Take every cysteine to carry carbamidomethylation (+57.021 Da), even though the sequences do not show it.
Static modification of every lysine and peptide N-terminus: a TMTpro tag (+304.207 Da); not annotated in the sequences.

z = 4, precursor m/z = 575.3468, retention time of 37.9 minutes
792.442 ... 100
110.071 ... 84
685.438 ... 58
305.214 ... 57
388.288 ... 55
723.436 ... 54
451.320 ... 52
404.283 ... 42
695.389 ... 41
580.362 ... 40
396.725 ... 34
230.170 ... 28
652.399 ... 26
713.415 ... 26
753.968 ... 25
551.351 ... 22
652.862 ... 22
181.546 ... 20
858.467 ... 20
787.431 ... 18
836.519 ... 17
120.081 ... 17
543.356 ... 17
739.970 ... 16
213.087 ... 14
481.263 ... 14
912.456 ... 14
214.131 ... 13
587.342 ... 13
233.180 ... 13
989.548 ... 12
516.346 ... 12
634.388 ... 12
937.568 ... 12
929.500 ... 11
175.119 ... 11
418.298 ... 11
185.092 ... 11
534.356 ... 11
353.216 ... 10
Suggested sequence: VFTAITKHPDEK
Confidence: firm
Other candidates: -
Elemental formula: C87[13C]21H175N19[15N]6O28
Error: +0.7 ppm
Explained intensity: 69%
Bond coverage: 11 of 11
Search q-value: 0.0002
Species: Mus musculus
Order not fixed by the main ion series: none
Peak assignments:
792.442 ... 100 (y_4)
110.071 ... 84 (immonium H)
685.438 ... 58 (b_7 2+)
305.214 ... 57 (intact tag)
388.288 ... 55 (?)
723.436 ... 54 (b_4)
451.320 ... 52 (y_1)
404.283 ... 42 (b_1)
695.389 ... 41 (y_3)
580.362 ... 40 (y_2)
396.725 ... 34 (y_4 2+)
230.170 ... 28 (?)
652.399 ... 26 (b_3)
713.415 ... 26 (?)
753.968 ... 25 (b_8 2+)
551.351 ... 22 (b_2)
652.862 ... 22 (?)
181.546 ... 20 (?)
858.467 ... 20 (?)
787.431 ... 18 (?)
836.519 ... 17 (b_5)
120.081 ... 17 (immonium F)
543.356 ... 17 (?)
739.970 ... 16 (?)
213.087 ... 14 (internal PD)
481.263 ... 14 (?)
912.456 ... 14 (?)
214.131 ... 13 (?)
587.342 ... 13 (?)
233.180 ... 13 (?)
989.548 ... 12 (?)
516.346 ... 12 (internal TK-H2O)
634.388 ... 12 (b_3-H2O)
937.568 ... 12 (b_6)
929.500 ... 11 (y_5)
175.119 ... 11 (?)
418.298 ... 11 (?)
185.092 ... 11 (internal PD-CO)
534.356 ... 11 (internal TK)
353.216 ... 10 (?)

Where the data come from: Taxon: Mus musculus. Cryopulverized cerebellum lysed by sonication, DTT/CAA, SP3 cleanup and on-bead Trypsin/LysC digestion; TMTpro labeling and high pH reverse phase fractionation; EASY-nLC 1200, 50 cm EASY-Spray column, Orbitrap Eclipse with MS2, SPS-MS3 or RTS-MS3 acquisition. Proteins were digested with trypsin. These are HCD spectra acquired on Orbitrap Eclipse.